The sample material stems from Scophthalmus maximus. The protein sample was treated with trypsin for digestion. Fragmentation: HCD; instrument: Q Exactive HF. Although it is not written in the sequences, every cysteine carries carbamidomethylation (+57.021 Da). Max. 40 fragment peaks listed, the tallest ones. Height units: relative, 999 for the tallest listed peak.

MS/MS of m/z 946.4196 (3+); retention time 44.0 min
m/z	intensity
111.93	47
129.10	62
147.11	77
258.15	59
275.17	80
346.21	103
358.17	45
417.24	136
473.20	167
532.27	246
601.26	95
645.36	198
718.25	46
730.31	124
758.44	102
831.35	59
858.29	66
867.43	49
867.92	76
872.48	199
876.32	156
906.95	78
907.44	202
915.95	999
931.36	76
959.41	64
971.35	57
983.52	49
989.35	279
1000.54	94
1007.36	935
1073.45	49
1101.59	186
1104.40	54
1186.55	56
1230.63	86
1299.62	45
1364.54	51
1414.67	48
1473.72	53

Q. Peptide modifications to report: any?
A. No, nothing to report.

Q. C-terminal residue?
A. Lysine (K).

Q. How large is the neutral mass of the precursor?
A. The value is 2836.237 Da, the product of (m/z − 1.00728) and 3.

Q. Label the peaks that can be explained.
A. 147.11 [y1 +K]; 275.17 [y2 +Q]; 346.21 [y3 +A]; 417.24 [y4 +A]; 532.27 [y5 +D]; 645.36 [y6 +I]; 758.44 [y7 +L]; 872.48 [y8 +N]; 1000.54 [y9 +Q]; 1101.59 [y10 +T]; 1230.63 [y11 +E]; 1473.72 [y13 +DQ]; 867.43 [y15(2+) +PY]; 915.95 [y16(2+) +P]; 718.25 [b6]; 876.32 [b8 +GT]; 1007.36 [b9 +M]; 1364.54 [b12 +PPY]; 129.10 [y1-18]; 258.15 [y2-17]; 983.52 [y9-17]; 906.95 [y16-18(2+)]; 907.44 [y16-17(2+)]; 989.35 [b9-18]; 358.17 [internal PPY]; 473.20 [internal PPYD]; 601.26 [internal PPYDQ]; 867.92 [y15(2+) 13C]

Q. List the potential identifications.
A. KDDDDEGTMPPYDQETQNLIDAAQK - 99%

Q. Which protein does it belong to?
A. Phosphodiesterase (SMAX5B_020924, A0A2U9CXA0), residues 997 to 1021; number of other genes with the same peptide: 2.

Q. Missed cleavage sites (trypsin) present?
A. 1 missed: after K1.